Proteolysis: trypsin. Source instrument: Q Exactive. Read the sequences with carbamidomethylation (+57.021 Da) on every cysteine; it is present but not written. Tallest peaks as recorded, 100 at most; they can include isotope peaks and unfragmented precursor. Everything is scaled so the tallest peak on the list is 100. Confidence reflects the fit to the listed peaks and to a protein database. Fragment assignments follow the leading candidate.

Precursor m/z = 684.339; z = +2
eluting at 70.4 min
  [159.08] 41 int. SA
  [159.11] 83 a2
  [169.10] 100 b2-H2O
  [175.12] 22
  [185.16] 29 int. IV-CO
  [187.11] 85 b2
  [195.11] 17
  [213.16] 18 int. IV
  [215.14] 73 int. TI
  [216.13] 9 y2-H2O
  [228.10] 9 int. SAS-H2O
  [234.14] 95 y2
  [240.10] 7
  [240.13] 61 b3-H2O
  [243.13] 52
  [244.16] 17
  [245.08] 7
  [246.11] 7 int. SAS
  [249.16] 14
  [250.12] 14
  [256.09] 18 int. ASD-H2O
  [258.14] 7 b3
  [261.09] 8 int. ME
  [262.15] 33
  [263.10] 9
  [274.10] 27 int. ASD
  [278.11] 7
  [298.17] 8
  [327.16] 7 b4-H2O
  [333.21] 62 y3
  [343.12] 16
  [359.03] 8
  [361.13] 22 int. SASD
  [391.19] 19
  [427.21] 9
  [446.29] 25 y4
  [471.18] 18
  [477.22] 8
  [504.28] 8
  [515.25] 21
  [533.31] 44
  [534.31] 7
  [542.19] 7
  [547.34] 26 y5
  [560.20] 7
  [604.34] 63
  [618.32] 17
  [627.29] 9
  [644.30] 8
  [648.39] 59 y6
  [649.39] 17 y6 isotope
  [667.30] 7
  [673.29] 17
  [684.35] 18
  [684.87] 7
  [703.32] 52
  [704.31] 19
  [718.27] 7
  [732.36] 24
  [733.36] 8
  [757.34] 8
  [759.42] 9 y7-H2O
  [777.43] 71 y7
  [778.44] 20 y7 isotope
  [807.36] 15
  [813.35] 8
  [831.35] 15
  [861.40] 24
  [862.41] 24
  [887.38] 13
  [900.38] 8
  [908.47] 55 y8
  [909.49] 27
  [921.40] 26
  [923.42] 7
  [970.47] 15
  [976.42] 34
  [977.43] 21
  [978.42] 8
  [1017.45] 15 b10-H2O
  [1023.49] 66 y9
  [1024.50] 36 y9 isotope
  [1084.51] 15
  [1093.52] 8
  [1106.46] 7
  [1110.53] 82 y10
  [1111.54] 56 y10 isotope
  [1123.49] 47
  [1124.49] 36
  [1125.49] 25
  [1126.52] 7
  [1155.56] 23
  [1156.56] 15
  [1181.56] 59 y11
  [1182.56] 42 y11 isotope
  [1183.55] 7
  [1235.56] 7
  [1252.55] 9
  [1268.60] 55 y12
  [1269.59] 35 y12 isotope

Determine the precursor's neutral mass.
1366.663 Da, from (m/z − 1.00728) × 2.

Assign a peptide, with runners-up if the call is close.
VSASDMETTIVSK, 99%

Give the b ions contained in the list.
b2 and b3.